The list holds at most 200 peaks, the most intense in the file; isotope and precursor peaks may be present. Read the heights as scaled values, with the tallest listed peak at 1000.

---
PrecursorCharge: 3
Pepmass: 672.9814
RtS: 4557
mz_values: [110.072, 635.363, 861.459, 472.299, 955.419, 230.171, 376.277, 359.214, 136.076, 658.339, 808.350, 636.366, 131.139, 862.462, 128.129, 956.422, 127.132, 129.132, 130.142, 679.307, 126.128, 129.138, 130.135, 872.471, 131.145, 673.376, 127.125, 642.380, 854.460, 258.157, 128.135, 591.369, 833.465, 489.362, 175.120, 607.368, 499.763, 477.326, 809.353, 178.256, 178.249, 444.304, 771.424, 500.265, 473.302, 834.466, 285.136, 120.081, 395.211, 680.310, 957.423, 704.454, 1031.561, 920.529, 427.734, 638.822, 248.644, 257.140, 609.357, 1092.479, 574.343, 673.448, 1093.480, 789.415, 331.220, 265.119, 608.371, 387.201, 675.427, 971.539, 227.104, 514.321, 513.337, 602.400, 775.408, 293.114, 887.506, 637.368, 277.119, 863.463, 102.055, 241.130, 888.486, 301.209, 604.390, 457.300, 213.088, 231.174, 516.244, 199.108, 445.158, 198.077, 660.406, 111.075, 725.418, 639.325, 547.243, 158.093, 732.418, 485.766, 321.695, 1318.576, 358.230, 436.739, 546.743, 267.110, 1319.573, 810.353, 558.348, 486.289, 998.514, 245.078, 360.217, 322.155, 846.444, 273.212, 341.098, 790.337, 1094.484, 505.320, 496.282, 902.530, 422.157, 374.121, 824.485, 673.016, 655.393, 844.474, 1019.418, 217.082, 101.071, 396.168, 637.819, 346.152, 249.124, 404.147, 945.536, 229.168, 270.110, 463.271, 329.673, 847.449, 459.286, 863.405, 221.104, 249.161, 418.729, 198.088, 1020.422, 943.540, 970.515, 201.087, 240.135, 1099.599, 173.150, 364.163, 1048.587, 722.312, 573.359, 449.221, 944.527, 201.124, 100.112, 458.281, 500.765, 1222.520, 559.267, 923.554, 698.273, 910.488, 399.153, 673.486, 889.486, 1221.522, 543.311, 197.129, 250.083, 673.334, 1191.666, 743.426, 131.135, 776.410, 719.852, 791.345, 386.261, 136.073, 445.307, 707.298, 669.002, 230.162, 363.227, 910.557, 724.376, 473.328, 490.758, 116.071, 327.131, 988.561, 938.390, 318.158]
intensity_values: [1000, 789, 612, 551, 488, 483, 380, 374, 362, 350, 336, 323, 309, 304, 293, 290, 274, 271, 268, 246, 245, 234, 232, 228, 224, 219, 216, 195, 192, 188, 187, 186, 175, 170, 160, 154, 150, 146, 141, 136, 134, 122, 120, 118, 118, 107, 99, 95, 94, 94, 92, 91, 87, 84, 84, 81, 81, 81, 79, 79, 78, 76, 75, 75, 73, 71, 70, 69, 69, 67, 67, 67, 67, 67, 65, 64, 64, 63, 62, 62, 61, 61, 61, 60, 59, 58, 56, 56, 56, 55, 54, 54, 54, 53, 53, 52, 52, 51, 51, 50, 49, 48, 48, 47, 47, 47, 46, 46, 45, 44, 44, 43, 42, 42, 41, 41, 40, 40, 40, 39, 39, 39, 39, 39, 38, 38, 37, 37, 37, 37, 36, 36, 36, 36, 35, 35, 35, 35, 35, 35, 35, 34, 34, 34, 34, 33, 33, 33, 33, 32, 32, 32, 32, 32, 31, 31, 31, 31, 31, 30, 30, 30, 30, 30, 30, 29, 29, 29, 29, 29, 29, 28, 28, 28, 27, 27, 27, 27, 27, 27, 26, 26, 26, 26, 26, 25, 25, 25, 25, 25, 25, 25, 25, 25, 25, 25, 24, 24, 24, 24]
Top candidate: (+229.16)-ELYPEHFEYEEM(+15.99)R, 99%
Mods: a TMT 6/10/11-plex tag on the N-terminus and oxidation on M12
Precursor error: +4.3 ppm
Share of listed intensity explained: 61%
Bonds covered: 9 of 12
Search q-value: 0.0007
Species: Desulfitobacterium hafniense
Neutral mass: 2015.922 Da
Explained peaks: 102.055 (immonium E) | 110.072 (immonium H) | 111.075 (immonium H iso1) | 120.081 (immonium F) | 126.128 (reporter) | 127.125 (reporter) | 127.132 (reporter) | 128.129 (reporter) | 128.135 (reporter) | 129.132 (reporter) | 129.138 (reporter) | 130.135 (reporter) | 130.142 (reporter) | 131.135 (reporter) | 131.139 (reporter) | 131.145 (reporter) | 136.076 (immonium Y) | 158.093 (y1-NH3) | 175.120 (y1) | 230.171 (tag ion) | 231.174 (tag ion iso1) | 258.157 (y2-CH4SO) | 322.155 (y2) | 331.220 (a1) | 346.152 (internal-PEH-H2O) | 359.214 (b1) | 360.217 (b1 iso1) | 364.163 (internal-PEH) | 387.201 (y3-CH4SO) | 404.147 (internal-EYE-H2O) | 422.157 (internal-EYE) | 444.304 (a2) | 445.307 (a2 iso1) | 472.299 (b2) | 473.302 (b2 iso1) | 490.758 (b6-H2O²⁺) | 499.763 (b6²⁺) | 500.265 (b6²⁺ iso1) | 500.765 (b6²⁺ iso2) | 516.244 (y4-CH4SO) | 607.368 (a3) | 608.371 (a3 iso1) | 635.363 (b3) | 636.366 (b3 iso1) | 637.368 (b3 iso2) | 637.819 (b8²⁺) | 679.307 (y5-CH4SO) | 680.310 (y5-CH4SO iso1) | 732.418 (b4) | 808.350 (y6-CH4SO) | 809.353 (y6-CH4SO iso1) | 810.353 (y6-CH4SO iso2) | 833.465 (a5) | 834.466 (a5 iso1) | 861.459 (b5) | 862.462 (b5 iso1) | 863.463 (b5 iso2) | 955.419 (y7-CH4SO) | 956.422 (y7-CH4SO iso1) | 957.423 (y7-CH4SO iso2) | 998.514 (b6) | 1019.418 (y7) | 1020.422 (y7 iso1) | 1092.479 (y8-CH4SO) | 1093.480 (y8-CH4SO iso1) | 1094.484 (y8-CH4SO iso2) | 1221.522 (y9-CH4SO) | 1222.520 (y9-CH4SO iso1) | 1318.576 (y10-CH4SO) | 1319.573 (y10-CH4SO iso1)
Likely also present: (+229.16)-AGQGDLTVQSEINTK(+229.16) [z=3] - 358.230 (b2) | 376.277 (y1) | 477.326 (y2) | 486.289 (b3) | 543.311 (b4) | 591.369 (y3) | 658.339 (b5) | 704.454 (y4) | 771.424 (b6) | 872.471 (b7) | 920.529 (y6) | 971.539 (b8) | 1048.587 (y7) | 1099.599 (b9)

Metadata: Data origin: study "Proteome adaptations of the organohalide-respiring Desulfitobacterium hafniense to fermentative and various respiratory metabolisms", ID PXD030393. This one is from Desulfitobacterium hafniense DCB-2. Sample details: strain: DCB-2; material: cells; extract: OFF-Gel peptide fraction; fraction: 01. Digestion protease: trypsin. Acquisition: HCD on Orbitrap Fusion Lumos.